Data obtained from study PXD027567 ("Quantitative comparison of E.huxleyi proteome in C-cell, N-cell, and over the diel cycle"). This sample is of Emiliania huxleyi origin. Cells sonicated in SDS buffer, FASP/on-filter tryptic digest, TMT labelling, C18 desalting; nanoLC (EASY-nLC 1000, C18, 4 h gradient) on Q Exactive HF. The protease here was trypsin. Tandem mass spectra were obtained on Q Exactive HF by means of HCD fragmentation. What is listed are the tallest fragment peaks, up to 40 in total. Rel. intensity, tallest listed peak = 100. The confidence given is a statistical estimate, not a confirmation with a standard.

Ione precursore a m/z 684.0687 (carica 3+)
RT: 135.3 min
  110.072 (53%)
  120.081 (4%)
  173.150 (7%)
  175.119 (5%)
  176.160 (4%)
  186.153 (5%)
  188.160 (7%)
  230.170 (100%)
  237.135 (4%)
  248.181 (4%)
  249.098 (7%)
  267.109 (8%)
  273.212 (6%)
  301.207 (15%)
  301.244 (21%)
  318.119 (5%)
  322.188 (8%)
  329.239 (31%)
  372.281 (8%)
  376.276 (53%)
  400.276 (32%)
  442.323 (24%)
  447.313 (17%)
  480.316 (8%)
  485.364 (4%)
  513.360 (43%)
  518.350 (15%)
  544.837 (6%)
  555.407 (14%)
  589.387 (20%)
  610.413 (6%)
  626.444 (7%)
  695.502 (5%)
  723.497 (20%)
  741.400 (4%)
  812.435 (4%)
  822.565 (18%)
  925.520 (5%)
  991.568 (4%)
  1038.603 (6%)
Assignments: {"376.276": "y1", "447.313": "y2", "518.350": "y3", "589.387": "y4", "301.207": "b1", "400.276": "b2", "513.360": "b3", "610.413": "b4", "723.497": "b5", "822.565": "b6", "480.316": "b7^2", "544.837": "b8^2", "273.212": "a1", "372.281": "a2", "485.364": "a3", "695.502": "a5", "237.135": "int(VH)", "249.098": "int(HE-H2O)", "267.109": "int(HE)", "110.072": "imm(H)", "230.170": "cleaved tag"}
Matches: {"[TMT6plex]-AVLPLVHEC[Carbamidomethyl]NVAAAK[TMT6plex]": "confident, 99%"}
Molecular formula: C86[13C]8H158N22[15N]2O24S
Monoisotopic mass: 2049.1811 Da
Precursor mass error: +1.6 ppm
Matched intensity: 73%
Backbone bonds with an ion: 12 of 14
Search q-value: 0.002
Specificity: one end was not made by the enzyme
Order not fixed by the main ion series: C9-V11